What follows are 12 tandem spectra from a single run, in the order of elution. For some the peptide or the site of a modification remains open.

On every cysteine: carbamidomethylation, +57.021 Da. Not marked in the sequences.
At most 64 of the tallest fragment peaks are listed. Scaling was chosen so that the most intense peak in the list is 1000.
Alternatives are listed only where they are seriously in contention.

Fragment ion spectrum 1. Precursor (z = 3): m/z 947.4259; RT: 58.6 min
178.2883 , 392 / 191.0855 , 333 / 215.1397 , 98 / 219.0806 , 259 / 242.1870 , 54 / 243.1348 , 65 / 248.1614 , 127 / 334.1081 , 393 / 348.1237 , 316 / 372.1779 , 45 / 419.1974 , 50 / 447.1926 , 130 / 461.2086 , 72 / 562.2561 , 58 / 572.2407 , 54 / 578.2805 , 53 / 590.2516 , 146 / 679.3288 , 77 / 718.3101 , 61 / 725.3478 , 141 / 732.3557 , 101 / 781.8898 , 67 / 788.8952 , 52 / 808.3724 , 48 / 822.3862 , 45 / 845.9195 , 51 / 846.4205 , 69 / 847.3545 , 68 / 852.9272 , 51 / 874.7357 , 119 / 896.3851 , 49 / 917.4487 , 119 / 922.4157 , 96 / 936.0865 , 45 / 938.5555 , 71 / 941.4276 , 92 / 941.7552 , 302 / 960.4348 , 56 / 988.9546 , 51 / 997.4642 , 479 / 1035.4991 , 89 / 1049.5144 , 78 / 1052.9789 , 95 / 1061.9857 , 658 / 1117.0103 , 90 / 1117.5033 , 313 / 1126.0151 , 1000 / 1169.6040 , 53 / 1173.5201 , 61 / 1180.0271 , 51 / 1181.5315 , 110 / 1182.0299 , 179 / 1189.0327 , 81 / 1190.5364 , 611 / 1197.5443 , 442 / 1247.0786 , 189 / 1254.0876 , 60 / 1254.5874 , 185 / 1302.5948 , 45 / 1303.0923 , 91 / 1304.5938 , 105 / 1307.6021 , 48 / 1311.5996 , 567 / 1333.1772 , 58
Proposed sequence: SMDLE(me)QECEQLREE(me)LNETNSETK
Reliability: speculative
Lower-ranked matches: SMDLE(me)QECEQLRE(me)ELNETNSETK, speculative; SMDLE(me)QECE(me)QLREELNETNSETK, speculative; SMD(me)LEQECEQLRE(me)ELNETNSETK, speculative
Too few site-determining ions to place the modification firmly.
Peaks accounted for for the leading candidate: 191.09: a2 | 219.08: b2 | 248.16: y2 | 334.11: b3 | 372.18: DLE(me) internal | 419.20: a4 | 447.19: b4 | 562.26: a5 | 572.24: b5-H2O | 578.28: y5 | 590.25: b5 | 679.33: y6 | 718.31: b6 | 732.36: y12++ | 788.90: y13++ | 808.37: y7 | 847.35: b7 | 852.93: y14++ | 874.74: y21+++ | 917.45: y15++ | 922.42: y8 | 941.43: prec-H2O+++ | 941.76: prec-NH3+++ | 988.95: y16-NH3++ | 997.46: y16++ | 1035.50: y9 | 1052.98: y17-H2O++ | 1061.99: y17++ | 1117.01: y18-H2O++ | 1117.50: y18-NH3++ | 1126.02: y18++ | 1180.03: b19-H2O++ | 1189.03: b19++ | 1197.54: y19++ | 1254.09: y20++ | 1302.59: y21-H2O++ | 1303.09: y21-NH3++ | 1307.60: y11 | 1311.60: y21++

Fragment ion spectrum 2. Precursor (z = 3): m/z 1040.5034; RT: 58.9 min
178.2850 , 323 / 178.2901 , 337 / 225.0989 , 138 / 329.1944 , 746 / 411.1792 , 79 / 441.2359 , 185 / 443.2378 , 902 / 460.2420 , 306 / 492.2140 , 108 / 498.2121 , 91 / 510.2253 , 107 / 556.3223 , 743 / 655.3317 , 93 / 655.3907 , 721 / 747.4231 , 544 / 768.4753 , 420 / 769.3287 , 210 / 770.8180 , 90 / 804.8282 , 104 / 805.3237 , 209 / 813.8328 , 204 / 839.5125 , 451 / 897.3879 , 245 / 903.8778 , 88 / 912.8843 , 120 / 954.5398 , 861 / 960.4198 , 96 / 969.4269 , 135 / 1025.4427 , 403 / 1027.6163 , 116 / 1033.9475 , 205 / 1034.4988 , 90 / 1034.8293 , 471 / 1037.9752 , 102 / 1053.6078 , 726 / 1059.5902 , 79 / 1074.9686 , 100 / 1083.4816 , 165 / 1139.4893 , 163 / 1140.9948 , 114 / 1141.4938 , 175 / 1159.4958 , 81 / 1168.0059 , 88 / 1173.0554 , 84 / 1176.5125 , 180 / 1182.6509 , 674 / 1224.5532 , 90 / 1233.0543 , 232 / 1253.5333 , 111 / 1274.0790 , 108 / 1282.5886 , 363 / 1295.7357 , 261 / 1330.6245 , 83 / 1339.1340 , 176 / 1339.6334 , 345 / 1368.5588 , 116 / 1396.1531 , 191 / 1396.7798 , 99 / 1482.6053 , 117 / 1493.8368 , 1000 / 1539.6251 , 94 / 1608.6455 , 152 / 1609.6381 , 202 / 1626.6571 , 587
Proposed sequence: SHWSE(me)QQQNNDNGSPTLEVDALVLNPGR
Reliability: good
PTMs: methylation on E5; Calculated monoisotopic mass: 3118.4704 Da; Species: Escherichia coli; Stretches of unproven order: S1-H2, E5-Q6, P26-R28
Peaks accounted for: 225.10: b2 | 329.19: y3 | 411.18: b3 | 441.24: PTLE internal | 443.24: y4 | 498.21: b4 | 556.32: y5 | 655.33: PTLEVD internal | 655.39: y6 | 747.42: y14++ | 768.48: y7 | 769.33: b6 | 804.83: b14-H2O++ | 805.32: b14-NH3++ | 813.83: b14++ | 839.51: y8 | 897.39: b7 | 903.88: b16-H2O++ | 912.88: b16++ | 954.54: y9 | 960.42: b17-H2O++ | 969.43: b17++ | 1025.44: b8 | 1033.95: b18++ | 1034.50: prec-H2O+++ | 1034.83: prec-NH3+++ | 1053.61: y10 | 1074.97: b19-NH3++ | 1083.48: b19++ | 1139.49: b9 | 1140.99: b20++ | 1141.49: b20++ iso1 | 1168.01: b21-NH3++ | 1176.51: b21++ | 1182.65: y11 | 1224.55: b22-NH3++ | 1233.05: b22++ | 1253.53: b10 | 1274.08: b23-NH3++ | 1282.59: b23++ | 1295.74: y12 | 1330.62: b24-NH3++ | 1339.13: b24++ | 1339.63: b24++ iso1 | 1368.56: b11 | 1396.15: b25++ | 1396.78: y13 | 1482.61: b12 | 1493.84: y14 | 1539.63: b13 | 1608.65: b14-H2O | 1609.64: b14-NH3 | 1626.66: b14

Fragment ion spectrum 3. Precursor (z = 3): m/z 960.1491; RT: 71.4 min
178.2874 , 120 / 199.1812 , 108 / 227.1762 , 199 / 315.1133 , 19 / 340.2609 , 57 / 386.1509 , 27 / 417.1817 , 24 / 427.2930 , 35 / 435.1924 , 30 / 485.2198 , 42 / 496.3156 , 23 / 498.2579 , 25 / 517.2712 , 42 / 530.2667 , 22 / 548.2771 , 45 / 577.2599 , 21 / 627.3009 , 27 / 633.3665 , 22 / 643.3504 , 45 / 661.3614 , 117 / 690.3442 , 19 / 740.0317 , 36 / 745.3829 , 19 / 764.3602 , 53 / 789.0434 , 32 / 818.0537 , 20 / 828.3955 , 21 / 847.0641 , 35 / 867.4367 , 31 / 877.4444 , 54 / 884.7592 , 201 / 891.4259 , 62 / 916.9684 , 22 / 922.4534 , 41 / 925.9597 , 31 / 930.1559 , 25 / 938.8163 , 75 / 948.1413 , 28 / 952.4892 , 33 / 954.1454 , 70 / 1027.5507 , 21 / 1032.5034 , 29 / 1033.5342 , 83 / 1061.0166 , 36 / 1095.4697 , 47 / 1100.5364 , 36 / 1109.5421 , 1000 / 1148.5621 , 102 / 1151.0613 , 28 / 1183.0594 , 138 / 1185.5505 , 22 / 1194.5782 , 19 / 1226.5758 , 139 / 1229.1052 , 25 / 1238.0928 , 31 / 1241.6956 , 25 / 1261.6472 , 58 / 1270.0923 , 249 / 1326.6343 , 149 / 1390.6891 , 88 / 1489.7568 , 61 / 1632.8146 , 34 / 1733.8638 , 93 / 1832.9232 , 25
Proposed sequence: ILLSSM(ox)PGCAVTE(me)VEIDGVLHEYSTK
Reliability: good
PTMs: oxidation on M6 and methylation on E13; Calculated monoisotopic mass: 2877.4140 Da; Species: Escherichia coli; Stretches of unproven order: G18-V19, Y23-K26
Peaks accounted for: 199.18: a2 | 227.18: b2 | 315.11: PGC internal | 340.26: b3 | 386.15: PGCA internal | 427.29: b4 | 435.19: LSSM(ox) internal | 485.22: PGCAV internal | 496.32: b5-H2O | 498.26: y4 | 517.27: y9++ | 627.30: y5 | 633.37: a6 | 643.35: b6-H2O | 661.36: b6 | 745.38: y13++ | 764.36: y6 | 847.06: y23+++ | 867.44: y15++ | 877.44: y7 | 884.76: y24+++ | 916.97: y16++ | 922.45: y25+++ | 938.82: prec-CH4SO+++ | 952.49: y17++ | 954.15: prec-H2O+++ | 1032.50: y18++ | 1033.53: y9 | 1061.02: y19++ | 1100.54: y20-H2O++ | 1109.54: y20++ | 1148.56: y10 | 1151.06: y21-CH4SO++ | 1183.06: y21++ | 1194.58: y22-CH4SO++ | 1226.58: y22++ | 1238.09: y23-CH4SO++ | 1261.65: y11 | 1270.09: y23++ | 1326.63: y24++ | 1390.69: y12 | 1489.76: y13 | 1632.81: y14 | 1733.86: y15 | 1832.92: y16

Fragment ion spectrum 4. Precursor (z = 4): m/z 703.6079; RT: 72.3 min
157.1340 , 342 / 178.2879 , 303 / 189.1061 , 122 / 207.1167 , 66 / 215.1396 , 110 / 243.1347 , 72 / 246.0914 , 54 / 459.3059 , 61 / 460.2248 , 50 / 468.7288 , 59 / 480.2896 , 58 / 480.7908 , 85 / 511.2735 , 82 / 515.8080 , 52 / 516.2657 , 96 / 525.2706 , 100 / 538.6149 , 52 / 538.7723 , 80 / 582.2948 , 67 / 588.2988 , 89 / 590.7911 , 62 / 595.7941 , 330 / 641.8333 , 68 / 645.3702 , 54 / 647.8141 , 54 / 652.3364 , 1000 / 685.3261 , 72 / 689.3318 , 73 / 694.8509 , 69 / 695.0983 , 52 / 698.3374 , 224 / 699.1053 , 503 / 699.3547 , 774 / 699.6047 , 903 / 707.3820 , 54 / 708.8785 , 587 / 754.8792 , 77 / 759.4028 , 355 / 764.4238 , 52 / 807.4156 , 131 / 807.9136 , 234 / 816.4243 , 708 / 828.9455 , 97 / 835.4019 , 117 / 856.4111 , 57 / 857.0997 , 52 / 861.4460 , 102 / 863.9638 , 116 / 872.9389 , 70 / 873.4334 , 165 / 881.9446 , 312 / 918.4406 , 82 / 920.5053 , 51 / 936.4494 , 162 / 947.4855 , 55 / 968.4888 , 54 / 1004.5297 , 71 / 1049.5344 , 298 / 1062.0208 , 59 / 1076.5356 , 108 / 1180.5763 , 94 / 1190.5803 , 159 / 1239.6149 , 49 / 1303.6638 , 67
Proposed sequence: IEKDWYTLMNTIINGSASEADAAR(me)K
Reliability: fair
Peaks accounted for: 215.14: a2 | 243.13: b2 | 246.09: MN internal | 459.31: y4 | 460.22: TLMN internal | 468.73: b7++ | 516.27: b8-H2O++ | 525.27: b8++ | 538.77: y11++ | 588.30: y17+++ | 590.79: b9++ | 595.79: y12++ | 645.37: y6 | 647.81: b10++ | 652.34: y13++ | 689.33: b11-H2O++ | 698.34: b11++ | 699.11: prec-H2O++++ | 699.35: prec-NH3++++ | 699.60: prec-NH3++++ iso1 | 708.88: y14++ | 754.88: b12++ | 759.40: y15++ | 807.42: y16-H2O++ | 807.91: y16-NH3++ | 816.42: y16++ | 835.40: b6 | 857.10: y23+++ | 861.45: y8 | 872.94: y17-H2O++ | 873.43: y17-NH3++ | 881.94: y17++ | 918.44: b7-H2O | 936.45: b7 | 1049.53: b8 | 1062.02: y20-NH3++ | 1076.54: y11 | 1180.58: b9 | 1190.58: y12 | 1303.66: y13

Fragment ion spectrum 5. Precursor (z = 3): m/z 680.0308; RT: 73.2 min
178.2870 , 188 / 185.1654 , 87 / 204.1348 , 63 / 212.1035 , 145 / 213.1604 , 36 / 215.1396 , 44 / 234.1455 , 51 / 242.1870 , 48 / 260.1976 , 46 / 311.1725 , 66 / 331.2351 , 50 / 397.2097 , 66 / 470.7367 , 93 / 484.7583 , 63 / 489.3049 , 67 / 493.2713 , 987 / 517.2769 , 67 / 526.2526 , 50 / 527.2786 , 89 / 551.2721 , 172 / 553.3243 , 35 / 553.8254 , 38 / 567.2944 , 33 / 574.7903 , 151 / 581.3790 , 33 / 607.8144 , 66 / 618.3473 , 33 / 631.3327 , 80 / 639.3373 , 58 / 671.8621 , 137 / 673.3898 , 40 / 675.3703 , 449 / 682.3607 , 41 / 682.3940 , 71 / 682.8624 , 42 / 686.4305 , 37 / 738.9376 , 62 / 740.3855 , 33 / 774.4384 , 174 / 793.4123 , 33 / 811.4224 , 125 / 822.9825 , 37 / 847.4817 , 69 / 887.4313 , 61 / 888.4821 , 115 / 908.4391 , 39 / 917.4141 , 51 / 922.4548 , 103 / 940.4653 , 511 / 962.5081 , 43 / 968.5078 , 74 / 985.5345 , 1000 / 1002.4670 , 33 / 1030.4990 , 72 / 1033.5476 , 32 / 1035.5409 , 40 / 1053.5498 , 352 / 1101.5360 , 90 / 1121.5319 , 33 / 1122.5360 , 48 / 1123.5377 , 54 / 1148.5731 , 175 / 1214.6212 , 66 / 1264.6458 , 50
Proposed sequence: no confident match

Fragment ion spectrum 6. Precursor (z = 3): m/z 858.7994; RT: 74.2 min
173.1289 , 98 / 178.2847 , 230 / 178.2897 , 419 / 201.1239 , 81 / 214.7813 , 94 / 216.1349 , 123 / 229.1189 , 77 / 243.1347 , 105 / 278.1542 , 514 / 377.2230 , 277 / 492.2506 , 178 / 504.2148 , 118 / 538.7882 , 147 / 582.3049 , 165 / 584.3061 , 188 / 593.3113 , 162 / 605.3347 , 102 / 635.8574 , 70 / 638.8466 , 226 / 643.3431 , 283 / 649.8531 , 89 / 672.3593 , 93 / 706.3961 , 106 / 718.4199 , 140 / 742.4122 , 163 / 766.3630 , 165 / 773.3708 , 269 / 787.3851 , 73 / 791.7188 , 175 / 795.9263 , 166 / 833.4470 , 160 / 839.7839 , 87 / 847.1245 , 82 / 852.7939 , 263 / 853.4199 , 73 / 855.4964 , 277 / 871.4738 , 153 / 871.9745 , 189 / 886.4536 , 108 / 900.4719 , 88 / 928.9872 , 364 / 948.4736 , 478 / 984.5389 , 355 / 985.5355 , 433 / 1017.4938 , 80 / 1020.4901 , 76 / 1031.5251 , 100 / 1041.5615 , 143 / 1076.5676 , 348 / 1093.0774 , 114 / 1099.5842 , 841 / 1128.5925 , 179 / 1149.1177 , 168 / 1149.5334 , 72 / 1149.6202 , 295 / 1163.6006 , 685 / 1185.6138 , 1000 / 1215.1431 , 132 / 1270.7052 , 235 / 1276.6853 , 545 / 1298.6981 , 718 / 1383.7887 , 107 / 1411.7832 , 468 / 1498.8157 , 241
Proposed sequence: SLLRE(me)EIEGSGILSKDDIIDVMK
Reliability: speculative
Lower-ranked matches: SLLREE(me)IEGSGILSKDDIIDVMK, speculative; SLLR(me)EEIEGSGILSKDDIIDVMK, speculative
Too few site-determining ions to place the modification firmly.
Species: Escherichia coli
Peaks accounted for for the leading candidate: 173.13: a2 | 201.12: b2 | 216.13: SK internal | 229.12: DI internal | 243.13: EI internal | 278.15: y2 | 377.22: y3 | 492.25: y4 | 538.79: y9++ | 582.30: y10++ | 584.31: b11-H2O++ | 593.31: b11++ | 605.33: y5 | 638.85: y11++ | 649.85: b12++ | 706.40: b13++ | 718.42: y6 | 742.41: b6 | 795.93: y15++ | 833.45: y7 | 852.79: prec-H2O+++ | 855.50: b7 | 871.47: b16++ | 871.97: b16++ iso1 | 928.99: b17++ | 948.47: y8 | 984.54: b8 | 985.54: b18++ | 1041.56: b9 | 1076.57: y9 | 1099.58: b20++ | 1128.59: b10 | 1149.12: b21++ | 1149.62: b21++ iso1 | 1163.60: y10 | 1185.61: b11 | 1270.71: a12 | 1276.69: y11 | 1298.70: b12 | 1383.79: a13 | 1411.78: b13 | 1498.82: b14

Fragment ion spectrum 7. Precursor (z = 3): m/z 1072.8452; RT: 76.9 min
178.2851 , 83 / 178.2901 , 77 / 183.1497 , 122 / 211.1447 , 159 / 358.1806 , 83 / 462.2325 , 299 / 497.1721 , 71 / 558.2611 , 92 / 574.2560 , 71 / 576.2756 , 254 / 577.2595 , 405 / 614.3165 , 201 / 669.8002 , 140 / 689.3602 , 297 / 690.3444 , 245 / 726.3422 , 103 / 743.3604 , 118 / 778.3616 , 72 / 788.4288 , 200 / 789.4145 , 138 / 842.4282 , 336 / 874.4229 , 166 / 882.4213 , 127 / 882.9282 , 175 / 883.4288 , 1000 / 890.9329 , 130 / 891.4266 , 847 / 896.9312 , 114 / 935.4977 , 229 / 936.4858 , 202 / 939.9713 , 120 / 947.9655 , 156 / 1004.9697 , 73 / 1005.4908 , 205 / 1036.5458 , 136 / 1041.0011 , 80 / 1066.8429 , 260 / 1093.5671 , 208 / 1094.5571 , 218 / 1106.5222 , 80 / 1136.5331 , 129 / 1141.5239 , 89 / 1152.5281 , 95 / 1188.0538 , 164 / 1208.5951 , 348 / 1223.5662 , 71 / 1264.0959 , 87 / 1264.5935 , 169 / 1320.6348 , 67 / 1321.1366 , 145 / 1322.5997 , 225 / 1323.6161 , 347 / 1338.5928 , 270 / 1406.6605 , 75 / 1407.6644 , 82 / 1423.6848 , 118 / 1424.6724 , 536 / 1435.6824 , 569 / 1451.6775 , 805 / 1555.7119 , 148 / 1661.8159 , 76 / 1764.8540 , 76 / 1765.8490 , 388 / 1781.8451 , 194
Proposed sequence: DIKEQEVYM(ox)GEIPLMTDN(deam)GTFVINGTER
Reliability: good
PTMs: oxidation on M9 and deamidation on N18; Calculated monoisotopic mass: 3215.5002 Da; Species: Escherichia coli; Stretches of unproven order: D1-Q5, G10-E11, P13-L14, T26-R28
Peaks accounted for: 183.15: IP-CO internal | 211.14: IP internal | 462.23: y4 | 497.17: YM(ox)GE internal | 558.26: y5-H2O | 576.28: y5 | 614.32: b5 | 669.80: b11++ | 689.36: y6 | 726.34: b12++ | 743.36: b6 | 778.36: y14++ | 788.43: y7 | 842.43: b7 | 874.42: y16-H2O++ | 883.43: y16++ | 896.93: b15++ | 935.50: y8 | 939.97: y17++ | 1004.97: b17++ | 1005.49: b8 | 1036.55: y9 | 1066.84: prec-H2O+++ | 1093.57: y10 | 1106.52: y20++ | 1141.52: b20++ | 1152.53: b9 | 1188.05: y21++ | 1208.60: y11 | 1264.59: b22++ | 1321.14: b23++ | 1323.62: y12 | 1338.59: b11 | 1406.66: b25++ | 1423.68: a12 | 1424.67: y13 | 1451.68: b12 | 1555.71: y14 | 1661.82: b14 | 1765.85: y16

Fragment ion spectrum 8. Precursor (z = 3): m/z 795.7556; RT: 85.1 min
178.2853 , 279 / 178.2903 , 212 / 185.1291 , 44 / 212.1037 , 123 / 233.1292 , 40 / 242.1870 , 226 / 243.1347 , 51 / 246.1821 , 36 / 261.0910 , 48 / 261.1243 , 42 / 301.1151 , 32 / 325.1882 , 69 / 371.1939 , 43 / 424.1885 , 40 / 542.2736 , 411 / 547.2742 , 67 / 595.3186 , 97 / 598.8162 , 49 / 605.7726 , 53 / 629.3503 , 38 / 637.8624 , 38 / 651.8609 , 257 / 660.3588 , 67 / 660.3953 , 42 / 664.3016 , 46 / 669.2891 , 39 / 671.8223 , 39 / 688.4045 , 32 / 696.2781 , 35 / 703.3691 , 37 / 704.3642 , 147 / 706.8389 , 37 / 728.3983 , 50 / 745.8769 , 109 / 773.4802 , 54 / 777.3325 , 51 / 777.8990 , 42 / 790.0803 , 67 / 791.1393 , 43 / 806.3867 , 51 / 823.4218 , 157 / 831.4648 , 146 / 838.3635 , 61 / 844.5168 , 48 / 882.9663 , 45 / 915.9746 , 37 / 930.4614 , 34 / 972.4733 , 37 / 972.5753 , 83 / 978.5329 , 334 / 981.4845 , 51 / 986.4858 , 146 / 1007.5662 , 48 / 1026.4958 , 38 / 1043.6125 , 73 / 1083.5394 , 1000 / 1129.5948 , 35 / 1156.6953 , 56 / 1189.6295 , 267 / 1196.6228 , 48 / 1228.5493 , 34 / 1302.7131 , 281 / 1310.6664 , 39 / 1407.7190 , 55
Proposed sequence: none found

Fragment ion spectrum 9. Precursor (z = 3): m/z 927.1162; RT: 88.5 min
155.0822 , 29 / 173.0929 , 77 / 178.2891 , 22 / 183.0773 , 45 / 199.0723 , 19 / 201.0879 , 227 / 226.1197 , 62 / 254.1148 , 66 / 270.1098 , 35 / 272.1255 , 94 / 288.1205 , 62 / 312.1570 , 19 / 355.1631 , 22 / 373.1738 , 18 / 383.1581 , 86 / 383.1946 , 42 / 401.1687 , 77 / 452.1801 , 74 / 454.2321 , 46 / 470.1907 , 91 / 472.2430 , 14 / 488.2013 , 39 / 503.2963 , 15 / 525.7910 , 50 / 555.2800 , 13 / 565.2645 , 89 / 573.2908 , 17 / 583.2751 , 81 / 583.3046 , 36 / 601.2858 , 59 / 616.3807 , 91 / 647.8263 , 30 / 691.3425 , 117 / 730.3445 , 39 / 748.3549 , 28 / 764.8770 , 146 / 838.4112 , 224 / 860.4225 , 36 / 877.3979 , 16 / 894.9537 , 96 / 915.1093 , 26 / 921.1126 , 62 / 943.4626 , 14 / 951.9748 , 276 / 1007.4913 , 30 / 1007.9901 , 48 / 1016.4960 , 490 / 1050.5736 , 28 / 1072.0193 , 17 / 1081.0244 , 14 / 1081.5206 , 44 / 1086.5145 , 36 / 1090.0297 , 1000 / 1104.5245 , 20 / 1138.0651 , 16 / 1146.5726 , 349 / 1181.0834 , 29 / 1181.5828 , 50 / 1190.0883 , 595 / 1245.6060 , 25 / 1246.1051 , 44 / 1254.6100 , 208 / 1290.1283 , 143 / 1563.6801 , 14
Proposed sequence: EAAESLFENLFFSEDRYDLSAVGR(me)
Reliability: fair
Peaks accounted for: 173.09: a2 | 183.08: b2-H2O | 201.09: b2 | 254.11: b3-H2O | 270.11: AES-H2O internal | 272.13: b3 | 288.12: AES internal | 373.17: a4 | 383.16: b4-H2O | 401.17: b4 | 470.19: b5-H2O | 488.20: b5 | 503.30: y5 | 525.79: y9++ | 573.29: a6 | 583.28: b6-H2O | 583.30: y10++ | 601.29: b6 | 616.38: y6 | 647.83: y11++ | 691.34: y12++ | 730.34: b7-H2O | 748.35: b7 | 764.88: y13++ | 838.41: y14++ | 860.42: y22+++ | 877.40: b8 | 894.95: y15++ | 921.11: prec-H2O+++ | 943.46: y16-NH3++ | 951.97: y16++ | 1007.49: y17-H2O++ | 1007.99: y17-NH3++ | 1016.50: y17++ | 1050.57: y9 | 1081.02: y18-H2O++ | 1081.52: y18-NH3++ | 1086.51: b10-H2O | 1090.03: y18++ | 1104.52: b10 | 1138.07: y19-NH3++ | 1146.57: y19++ | 1181.08: y20-H2O++ | 1181.58: y20-NH3++ | 1190.09: y20++ | 1245.61: y21-H2O++ | 1246.11: y21-NH3++ | 1254.61: y21++ | 1290.13: y22++

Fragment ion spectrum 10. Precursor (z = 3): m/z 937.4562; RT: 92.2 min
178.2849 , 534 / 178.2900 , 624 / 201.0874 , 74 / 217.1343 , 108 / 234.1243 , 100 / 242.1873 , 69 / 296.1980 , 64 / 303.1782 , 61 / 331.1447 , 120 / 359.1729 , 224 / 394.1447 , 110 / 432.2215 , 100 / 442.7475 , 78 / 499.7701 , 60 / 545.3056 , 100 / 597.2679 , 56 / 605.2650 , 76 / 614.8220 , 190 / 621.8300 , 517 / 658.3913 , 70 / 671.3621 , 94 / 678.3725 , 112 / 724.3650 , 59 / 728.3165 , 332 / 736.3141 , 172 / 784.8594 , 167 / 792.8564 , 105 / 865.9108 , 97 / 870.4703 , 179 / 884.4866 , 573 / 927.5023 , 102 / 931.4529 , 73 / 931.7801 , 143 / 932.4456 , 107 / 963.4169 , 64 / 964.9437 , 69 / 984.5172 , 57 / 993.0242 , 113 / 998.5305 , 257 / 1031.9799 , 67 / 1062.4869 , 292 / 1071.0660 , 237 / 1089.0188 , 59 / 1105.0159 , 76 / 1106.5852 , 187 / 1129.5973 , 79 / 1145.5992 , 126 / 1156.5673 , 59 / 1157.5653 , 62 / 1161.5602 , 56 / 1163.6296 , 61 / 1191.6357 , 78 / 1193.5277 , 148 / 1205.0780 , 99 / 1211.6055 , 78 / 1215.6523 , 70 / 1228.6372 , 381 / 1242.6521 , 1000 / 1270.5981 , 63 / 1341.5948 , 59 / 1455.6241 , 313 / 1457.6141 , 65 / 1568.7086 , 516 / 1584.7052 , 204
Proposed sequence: unidentified

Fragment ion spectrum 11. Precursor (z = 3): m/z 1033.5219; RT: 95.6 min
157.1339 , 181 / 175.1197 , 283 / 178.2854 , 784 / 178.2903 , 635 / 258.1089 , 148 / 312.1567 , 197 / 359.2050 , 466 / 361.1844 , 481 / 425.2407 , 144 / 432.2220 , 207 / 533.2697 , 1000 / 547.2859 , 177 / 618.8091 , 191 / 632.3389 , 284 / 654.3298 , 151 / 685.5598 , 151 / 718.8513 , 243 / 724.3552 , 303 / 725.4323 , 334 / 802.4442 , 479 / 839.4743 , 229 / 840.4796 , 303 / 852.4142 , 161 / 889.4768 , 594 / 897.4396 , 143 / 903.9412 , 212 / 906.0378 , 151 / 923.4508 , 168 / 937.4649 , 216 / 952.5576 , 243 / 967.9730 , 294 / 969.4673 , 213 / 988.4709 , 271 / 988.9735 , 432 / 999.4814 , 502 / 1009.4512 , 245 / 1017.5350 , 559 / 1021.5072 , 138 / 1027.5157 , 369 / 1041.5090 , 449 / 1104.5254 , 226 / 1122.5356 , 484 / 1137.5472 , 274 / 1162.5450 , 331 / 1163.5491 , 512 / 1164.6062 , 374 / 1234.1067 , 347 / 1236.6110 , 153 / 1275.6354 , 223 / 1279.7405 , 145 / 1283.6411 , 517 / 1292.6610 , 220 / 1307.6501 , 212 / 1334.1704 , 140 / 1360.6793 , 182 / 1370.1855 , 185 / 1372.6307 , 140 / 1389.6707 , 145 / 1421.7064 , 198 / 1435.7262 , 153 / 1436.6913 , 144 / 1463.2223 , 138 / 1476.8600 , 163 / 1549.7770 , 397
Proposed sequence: HE(me)IISE(me)AEAEVAEIQEQFQSGLVTAGER
Reliability: speculative
Lower-ranked matches: HE(me)IISEAE(me)AEVAEIQEQFQSGLVTAGER, speculative; HEIISE(me)AE(me)AEVAEIQEQFQSGLVTAGER, speculative; HE(me)IISEAEAE(me)VAEIQEQFQSGLVTAGER, speculative
Too few site-determining ions to place the modification firmly.
Peaks accounted for for the leading candidate: 175.12: y1 | 258.11: QE internal | 361.18: y3 | 432.22: y4 | 533.27: y5 | 618.81: b11++ | 632.34: y6 | 654.33: b12++ | 718.85: b13++ | 802.44: y8 | 889.48: y9 | 903.94: b16++ | 923.45: y17-NH3++ | 937.46: b8 | 967.97: b17++ | 1017.54: y10 | 1027.52: prec-H2O+++ | 1041.51: b18++ | 1137.55: b10 | 1164.61: y11 | 1234.11: b22++ | 1236.61: b11 | 1275.64: y12-NH3 | 1283.64: b23++ | 1292.66: y12 | 1307.65: b12 | 1334.17: b24++ | 1360.68: b25-H2O++ | 1389.67: b26-NH3++ | 1421.71: y13 | 1436.69: b13 | 1549.78: b14

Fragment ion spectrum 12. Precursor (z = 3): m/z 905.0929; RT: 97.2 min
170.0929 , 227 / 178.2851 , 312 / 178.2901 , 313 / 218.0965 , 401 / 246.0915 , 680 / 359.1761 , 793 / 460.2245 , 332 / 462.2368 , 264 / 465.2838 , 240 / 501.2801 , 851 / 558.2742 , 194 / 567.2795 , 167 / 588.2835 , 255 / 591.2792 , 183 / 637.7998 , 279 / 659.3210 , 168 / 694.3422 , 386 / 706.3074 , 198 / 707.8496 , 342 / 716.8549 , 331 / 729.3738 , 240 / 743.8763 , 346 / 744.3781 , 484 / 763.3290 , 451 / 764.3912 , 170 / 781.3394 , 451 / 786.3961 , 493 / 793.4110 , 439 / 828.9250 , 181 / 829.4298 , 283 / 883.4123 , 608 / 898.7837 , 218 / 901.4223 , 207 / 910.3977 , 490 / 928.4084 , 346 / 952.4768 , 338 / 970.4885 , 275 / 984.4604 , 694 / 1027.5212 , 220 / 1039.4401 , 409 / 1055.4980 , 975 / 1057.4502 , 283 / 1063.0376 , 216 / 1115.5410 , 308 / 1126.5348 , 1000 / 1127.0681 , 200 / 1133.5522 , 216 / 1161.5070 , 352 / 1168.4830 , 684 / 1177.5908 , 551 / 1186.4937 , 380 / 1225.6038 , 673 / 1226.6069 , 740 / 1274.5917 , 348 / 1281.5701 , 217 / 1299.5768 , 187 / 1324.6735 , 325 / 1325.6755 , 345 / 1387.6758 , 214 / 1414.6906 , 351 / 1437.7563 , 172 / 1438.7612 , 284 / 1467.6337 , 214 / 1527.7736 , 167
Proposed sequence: unknown

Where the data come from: organism=Escherichia coli. The study examines how the 30S ribosomal subunit is recruited to mRNAs by ribosomal protein bS1 and RNA polymerase, combining cryo-EM, single-molecule fluorescence and whole-cell cross-linking mass spectrometry. These runs are peptide size-exclusion fractions of one cross-linked E. coli sample enriched by RNA polymerase (RpoB) pull-down, each injected once or twice. Recorded for this sample: fraction: peptide SEC fraction 7. Proteins were proteolysed with trypsin. Instrument = Orbitrap Fusion Lumos; fragmentation = HCD.